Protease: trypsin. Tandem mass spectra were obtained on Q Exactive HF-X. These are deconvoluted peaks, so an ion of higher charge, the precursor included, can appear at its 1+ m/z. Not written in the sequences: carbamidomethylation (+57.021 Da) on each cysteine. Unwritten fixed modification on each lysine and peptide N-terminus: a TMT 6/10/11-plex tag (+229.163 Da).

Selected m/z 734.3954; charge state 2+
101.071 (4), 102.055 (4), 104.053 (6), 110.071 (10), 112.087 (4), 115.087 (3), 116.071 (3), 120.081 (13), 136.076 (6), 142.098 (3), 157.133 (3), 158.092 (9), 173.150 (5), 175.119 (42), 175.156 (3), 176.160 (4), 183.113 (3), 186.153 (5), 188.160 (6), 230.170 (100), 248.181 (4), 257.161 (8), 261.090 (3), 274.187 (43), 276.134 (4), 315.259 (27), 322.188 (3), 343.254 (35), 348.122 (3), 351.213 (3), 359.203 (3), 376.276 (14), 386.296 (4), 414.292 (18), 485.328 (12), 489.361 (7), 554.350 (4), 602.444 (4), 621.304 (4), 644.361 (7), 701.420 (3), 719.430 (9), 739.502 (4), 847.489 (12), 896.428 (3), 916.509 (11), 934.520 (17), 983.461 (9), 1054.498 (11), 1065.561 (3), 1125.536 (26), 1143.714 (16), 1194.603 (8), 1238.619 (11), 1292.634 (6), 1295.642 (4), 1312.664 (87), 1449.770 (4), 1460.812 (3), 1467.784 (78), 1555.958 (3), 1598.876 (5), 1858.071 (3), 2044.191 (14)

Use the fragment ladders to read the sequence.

At charge 2+, a precursor m/z of 734.3954 gives a neutral mass of 1466.776 Da.

y series read C-terminus first; origin at water plus a proton (19.018):
y1 175.119: +156.101 = R
y2 274.187: +99.068 = V
y? 621.304: +347.117 = a stretch that the mass alone does not identify
y? 896.428: +275.124 = a gap that may be F + Q (this step gives no order)
y? 983.461: +87.033 = S
y? 1054.498: +71.037 = A
y? 1125.536: +71.038 = A
Delta mass, final y ion to intact peptide (MH+): 342.25 = L/I with the terminal +229.16

Series: b; read from: N-terminus; start: a proton (1.007):
b1 343.254: +342.247 = L/I with the terminal +229.16
b2 414.292: +71.038 = A
b3 485.328: +71.036 = A
b5 719.430: +234.102 = a gap that may be A + Y, or F + S, or H + P (this step gives no order)
b6 847.489: +128.059 = Q
b7 934.520: +87.031 = S
b8 1065.561: +131.041 = M
b9 1194.603: +129.042 = E
MH+ minus water minus the last b ion: 255.17 = a gap that may be R + V (this step gives no order)

The complement of y 896.428 lies 147.07 from b 719.430: F

Matched to LAASFQSMEVR, 1466.775 Da calc. Caveat: nothing in these steps tells L from I.

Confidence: 0.99
Fragment matches:
| m/z | ion |
|---|---|
| 230.170 | intact tag |
| 1467.784 | parent |
| 274.187 | y2 |
| 175.119 | y1 |
| 343.254 | b1 |
| 315.259 | a1 |
| 1125.536 | y10 |
| 414.292 | b2 |
| 934.520 | b7 |
| 120.081 | imm(F) |
| 485.328 | b3 |
| 847.489 | b6 |
| 916.509 | b7-H2O |
| 1054.498 | y9 |
| 719.430 | b5 |
| 158.092 | y1-NH3 |
| 983.461 | y8 |
| 1194.603 | b9 |
| 257.161 | y2-NH3 |
| 104.053 | imm(M) |
| 621.304 | y5 |
| 101.071 | imm(Q) |
| 102.055 | imm(E) |
| 554.350 | b4-H2O |
| 276.134 | int(FQ) |
| 386.296 | a2 |
| 112.087 | imm(R-NH3) |
| 348.122 | int(SME) |
| 1065.561 | b8 |
| 261.090 | int(ME) |
| 896.428 | y7 |
| 701.420 | b5-H2O |